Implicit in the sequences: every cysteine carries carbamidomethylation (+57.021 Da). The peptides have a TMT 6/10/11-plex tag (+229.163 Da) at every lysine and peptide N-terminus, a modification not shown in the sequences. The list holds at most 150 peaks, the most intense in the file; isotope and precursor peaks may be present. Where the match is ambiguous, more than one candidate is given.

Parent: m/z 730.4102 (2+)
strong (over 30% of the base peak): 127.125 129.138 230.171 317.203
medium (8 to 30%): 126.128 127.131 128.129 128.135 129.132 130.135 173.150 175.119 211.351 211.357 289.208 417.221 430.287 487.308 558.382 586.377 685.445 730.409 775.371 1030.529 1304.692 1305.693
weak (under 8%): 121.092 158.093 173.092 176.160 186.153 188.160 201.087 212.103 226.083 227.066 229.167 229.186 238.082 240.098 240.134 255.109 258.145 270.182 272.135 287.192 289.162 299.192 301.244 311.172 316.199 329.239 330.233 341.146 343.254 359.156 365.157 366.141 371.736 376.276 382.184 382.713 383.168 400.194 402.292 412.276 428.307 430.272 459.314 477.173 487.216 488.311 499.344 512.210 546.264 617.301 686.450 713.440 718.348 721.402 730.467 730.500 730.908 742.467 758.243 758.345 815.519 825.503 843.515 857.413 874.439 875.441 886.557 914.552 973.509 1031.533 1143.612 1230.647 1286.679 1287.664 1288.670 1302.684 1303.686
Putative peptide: SIGVVGTAEQNR (confidence 0.99)
Modifications: only the fixed ones
Elemental formula: C58[13C]4H107N18[15N]O21
Calculated monoisotopic mass: 1458.7993 Da
Mass error: +4.5 ppm
Backbone bonds with an ion: 11 of 11
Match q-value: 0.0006
Measured neutral mass: 1458.806 Da
Order not fixed by the main ion series: none
Explained peaks:
  175.12 y1
  289.16 y2
  417.22 y3
  546.26 y4
  617.30 y5
  718.35 y6
  775.37 y7
  874.44 y8
  973.51 y9
  1030.53 y10
  1143.61 y11
  317.20 b1
  430.29 b2
  487.31 b3
  586.38 b4
  685.45 b5
  742.47 b6
  843.52 b7
  914.55 b8
  158.09 y1-NH3
  272.14 y2-NH3
  400.19 y3-NH3
  758.35 y7-NH3
  857.41 y8-NH3
  412.28 b2-H2O
  825.50 b7-H2O
  289.21 a1
  402.29 a2
  459.31 a3
  558.38 a4
  815.52 a7
  886.56 a8
  721.40 parent-H2O++
  730.41 parent++
  173.09 internal TA
  201.09 internal AE
  240.13 internal VGT-H2O
  258.15 internal VGT
  270.18 internal IGV
  359.16 internal GTAE
  230.17 tag ion
  126.13 reporter
  127.13 reporter
  127.13 reporter
  128.13 reporter
  128.14 reporter
  129.13 reporter
  129.14 reporter
  130.14 reporter
  488.31 b3 13C
  686.45 b5 13C
  730.91 parent++ 13C
  875.44 y8 13C
  1031.53 y10 13C

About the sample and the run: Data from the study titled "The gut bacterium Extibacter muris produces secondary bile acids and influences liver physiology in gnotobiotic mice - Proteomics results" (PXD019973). The sample comes from Mus musculus. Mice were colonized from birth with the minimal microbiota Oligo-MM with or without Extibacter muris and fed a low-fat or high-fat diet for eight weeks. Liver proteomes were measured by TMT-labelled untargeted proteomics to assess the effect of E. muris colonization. Digestion was done with trypsin. The instrument used was Q Exactive HF.